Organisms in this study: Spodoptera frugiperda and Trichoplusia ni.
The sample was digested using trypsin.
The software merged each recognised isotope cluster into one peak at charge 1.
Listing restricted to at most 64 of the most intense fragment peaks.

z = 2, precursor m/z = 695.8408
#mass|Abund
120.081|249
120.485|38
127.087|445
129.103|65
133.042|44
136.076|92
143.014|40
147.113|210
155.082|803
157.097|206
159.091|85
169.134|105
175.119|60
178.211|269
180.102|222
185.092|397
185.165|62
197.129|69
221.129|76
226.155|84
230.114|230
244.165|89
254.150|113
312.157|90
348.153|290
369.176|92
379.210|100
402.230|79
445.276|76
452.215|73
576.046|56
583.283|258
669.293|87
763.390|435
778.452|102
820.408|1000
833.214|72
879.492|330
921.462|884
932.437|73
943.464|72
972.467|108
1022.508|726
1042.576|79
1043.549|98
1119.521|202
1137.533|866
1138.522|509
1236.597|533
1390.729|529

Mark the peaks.
175.119 [y1 +R] | 379.210 [y3 +GF] | 763.390 [y6 +PWT] | 820.408 [y7 +G] | 921.462 [y8 +T] | 1022.508 [y9 +T] | 1137.533 [y10 +D] | 1236.597 [y11 +V] | 155.082 [b2 +GP] | 254.150 [b3 +V] | 369.176 [b4 +D] | 1119.521 [y10-H2O] | 452.215 [b5-H2O] | 127.087 [a2] | 226.155 [a3] | 169.134 [PV-CO internal] | 197.129 [PV internal] | 312.157 [PVD internal] | 120.081 [immonium F] | 159.091 [immonium W]

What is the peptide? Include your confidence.
GPVDTTGPWTGFR
Confidence: very high, 99%

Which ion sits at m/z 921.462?
Assignment for m/z 921.462: y8, i.e. the last 8 residues (TGPWTGFR), charge 1+.